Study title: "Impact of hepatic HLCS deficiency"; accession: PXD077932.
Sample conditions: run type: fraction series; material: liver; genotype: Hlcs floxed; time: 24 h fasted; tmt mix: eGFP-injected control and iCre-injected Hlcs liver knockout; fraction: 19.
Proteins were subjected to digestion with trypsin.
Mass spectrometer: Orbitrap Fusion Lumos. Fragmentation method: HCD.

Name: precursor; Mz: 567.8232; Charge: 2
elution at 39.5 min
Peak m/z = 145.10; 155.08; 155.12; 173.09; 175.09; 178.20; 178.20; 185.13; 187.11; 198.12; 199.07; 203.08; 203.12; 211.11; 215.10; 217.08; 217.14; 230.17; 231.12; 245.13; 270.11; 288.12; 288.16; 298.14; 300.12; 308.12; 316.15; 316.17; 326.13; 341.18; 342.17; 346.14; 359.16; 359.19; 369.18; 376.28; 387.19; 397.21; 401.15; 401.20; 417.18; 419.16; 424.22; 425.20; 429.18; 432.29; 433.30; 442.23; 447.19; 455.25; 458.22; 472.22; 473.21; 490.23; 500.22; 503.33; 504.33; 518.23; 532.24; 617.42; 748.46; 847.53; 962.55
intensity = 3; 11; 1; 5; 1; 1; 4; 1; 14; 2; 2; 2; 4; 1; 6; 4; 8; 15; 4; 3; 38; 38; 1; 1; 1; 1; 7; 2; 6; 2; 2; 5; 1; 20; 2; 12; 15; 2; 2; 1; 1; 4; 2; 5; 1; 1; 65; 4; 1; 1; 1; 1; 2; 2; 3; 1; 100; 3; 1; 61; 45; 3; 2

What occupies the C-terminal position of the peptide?
K = lysine.

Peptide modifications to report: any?
The answer is yes: a TMT 6/10/11-plex tag on K9.

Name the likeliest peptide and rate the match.
ATDVMIAGK[+229.1629] [very high]

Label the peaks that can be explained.
y(3): 504.33
y(2): 433.30
y(4): 617.42
y(5): 748.46
b(3)-H2O: 270.11
b(3): 288.12
a(4): 359.19
tag ion: 230.17
b(4): 387.19
int(DV-CO): 187.11
y(1): 376.28
b(2)-H2O: 155.08
int(MI-CO): 217.14
int(TDV): 316.15
int(DV): 215.10
b(2): 173.09
int(DVM): 346.14
int(TD): 217.08
int(VM): 231.12
int(VM-CO): 203.12
b(5): 518.23
y(6): 847.53
int(MI): 245.13
a(2): 145.10
b(5)-H2O: 500.22
y(7): 962.55
b(4)-H2O: 369.18
a(5): 490.23
int(TD-H2O): 199.07
int(MIA): 316.17
int(TDVM): 447.19
int(TDV-H2O): 298.14
int(IA): 185.13

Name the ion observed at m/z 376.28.
That's y(1) at m/z 376.28, in other words the last residue (K), charge 1+.

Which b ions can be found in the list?
b2, b3, b4 and b5.

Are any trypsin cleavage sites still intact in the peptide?
No missed sites.